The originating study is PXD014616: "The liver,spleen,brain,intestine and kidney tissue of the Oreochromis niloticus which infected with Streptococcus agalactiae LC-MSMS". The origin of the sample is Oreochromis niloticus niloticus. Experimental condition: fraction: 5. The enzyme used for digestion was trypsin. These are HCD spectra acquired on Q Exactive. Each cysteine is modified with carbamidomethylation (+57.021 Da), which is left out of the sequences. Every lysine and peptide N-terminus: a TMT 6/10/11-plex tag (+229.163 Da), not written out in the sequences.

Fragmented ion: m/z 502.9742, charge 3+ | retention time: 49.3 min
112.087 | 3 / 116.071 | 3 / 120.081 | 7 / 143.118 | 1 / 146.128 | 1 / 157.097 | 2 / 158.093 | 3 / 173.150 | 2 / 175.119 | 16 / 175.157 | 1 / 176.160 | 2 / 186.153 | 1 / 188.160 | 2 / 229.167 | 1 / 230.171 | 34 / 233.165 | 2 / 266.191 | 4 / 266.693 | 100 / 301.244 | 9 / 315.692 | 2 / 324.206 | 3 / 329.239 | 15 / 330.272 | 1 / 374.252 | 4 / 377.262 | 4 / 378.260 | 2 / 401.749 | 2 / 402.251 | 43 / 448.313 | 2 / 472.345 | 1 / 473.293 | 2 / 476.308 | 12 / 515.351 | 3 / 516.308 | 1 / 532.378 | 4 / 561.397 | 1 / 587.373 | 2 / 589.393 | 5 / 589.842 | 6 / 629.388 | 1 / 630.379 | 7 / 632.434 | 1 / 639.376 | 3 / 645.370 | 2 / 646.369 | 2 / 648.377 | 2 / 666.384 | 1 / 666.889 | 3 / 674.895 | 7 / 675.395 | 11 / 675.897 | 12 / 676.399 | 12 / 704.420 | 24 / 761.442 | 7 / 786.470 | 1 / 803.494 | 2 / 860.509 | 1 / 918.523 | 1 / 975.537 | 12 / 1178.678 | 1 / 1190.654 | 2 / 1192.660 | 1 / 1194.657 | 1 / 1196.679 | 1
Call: VFLDGVDKR
Estimated confidence: confident
Lower-ranked matches: none found
PTMs: only the fixed ones | Formula: C63[13C]8H117N15[15N]2O18 | Explained intensity: 77% | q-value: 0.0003 | Taxon: Oreochromis niloticus
Fragment assignments: {"112.09": "Imm-R-NH3", "120.08": "Imm-F", "157.10": "int(GV)", "158.09": "y1-NH3", "175.12": "y1", "230.17": "cleaved tag", "266.69": "y2++", "301.24": "a1", "315.69": "y3-NH3++", "324.21": "y3++", "329.24": "b1", "402.25": "y5++", "448.31": "a2", "473.29": "int(DK)", "476.31": "b2", "515.35": "y2-NH3", "516.31": "y7++", "532.38": "y2", "561.40": "a3", "589.39": "b3", "589.84": "y8++", "629.39": "int(GVDK)", "630.38": "y3-NH3", "704.42": "b4", "761.44": "b5", "786.47": "y5-NH3", "803.49": "y5", "860.51": "b6", "918.52": "y6", "975.54": "b7", "1178.68": "y8"}